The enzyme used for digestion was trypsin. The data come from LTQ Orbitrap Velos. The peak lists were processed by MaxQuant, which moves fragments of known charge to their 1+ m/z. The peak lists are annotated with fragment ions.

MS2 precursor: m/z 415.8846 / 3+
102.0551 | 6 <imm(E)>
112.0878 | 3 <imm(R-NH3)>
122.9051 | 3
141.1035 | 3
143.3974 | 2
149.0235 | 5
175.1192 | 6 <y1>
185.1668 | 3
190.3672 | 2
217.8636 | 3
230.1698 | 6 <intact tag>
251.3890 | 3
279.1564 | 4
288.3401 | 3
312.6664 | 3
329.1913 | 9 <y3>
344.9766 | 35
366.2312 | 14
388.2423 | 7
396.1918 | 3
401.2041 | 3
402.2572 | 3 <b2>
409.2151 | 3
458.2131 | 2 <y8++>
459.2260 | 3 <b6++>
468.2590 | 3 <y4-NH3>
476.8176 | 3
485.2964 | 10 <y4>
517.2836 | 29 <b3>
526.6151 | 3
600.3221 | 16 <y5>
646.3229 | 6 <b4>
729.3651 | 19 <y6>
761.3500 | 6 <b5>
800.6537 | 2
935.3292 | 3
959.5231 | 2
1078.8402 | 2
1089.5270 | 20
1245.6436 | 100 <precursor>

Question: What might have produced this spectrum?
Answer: (+229.16)-TADEDRGPR
Confidence: firm

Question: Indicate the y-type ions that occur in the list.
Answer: y1, y3, y4, y5, y6 and y8.

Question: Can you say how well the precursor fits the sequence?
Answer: The m/z should be 415.8843 in theory, so the error is +0.6 ppm.